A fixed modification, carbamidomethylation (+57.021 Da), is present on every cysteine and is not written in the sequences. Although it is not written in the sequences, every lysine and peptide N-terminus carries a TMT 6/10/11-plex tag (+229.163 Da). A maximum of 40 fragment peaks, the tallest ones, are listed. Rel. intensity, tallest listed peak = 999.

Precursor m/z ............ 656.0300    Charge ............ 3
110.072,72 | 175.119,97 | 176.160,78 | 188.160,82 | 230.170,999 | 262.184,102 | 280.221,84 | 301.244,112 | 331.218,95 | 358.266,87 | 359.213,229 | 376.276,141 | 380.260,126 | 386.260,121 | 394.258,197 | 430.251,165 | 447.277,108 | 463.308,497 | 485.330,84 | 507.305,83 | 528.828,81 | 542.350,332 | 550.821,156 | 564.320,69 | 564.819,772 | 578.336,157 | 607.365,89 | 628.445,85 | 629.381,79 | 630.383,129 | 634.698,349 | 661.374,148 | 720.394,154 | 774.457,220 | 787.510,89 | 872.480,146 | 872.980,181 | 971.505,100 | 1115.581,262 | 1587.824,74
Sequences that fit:
* EAKPEDLM(ox)DSK | probable
Modified residues: oxidation on M8
Formula: C76[13C]12H147N16[15N]3O28S
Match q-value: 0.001
Protein's organism: Mus musculus
What each peak is: 230.170 = tag ion, 331.218 = a1, 358.266 = y1-H2O, 359.213 = b1, 376.276 = y1, 394.258 = b3^2+, 430.251 = b2, 463.308 = y2, 507.305 = b5^2+, 564.819 = b6^2+, 578.336 = y3, 634.698 = prec-CH4SO^3+, 661.374 = y4-CH4SO, 774.457 = y5-CH4SO, 787.510 = b3, 1115.581 = y8-CH4SO

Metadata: The sample originates from Mus musculus. Conditions of this sample: material: skeletal muscle. Proteolysis was carried out with trypsin. The instrument in this experiment was Q Exactive HF.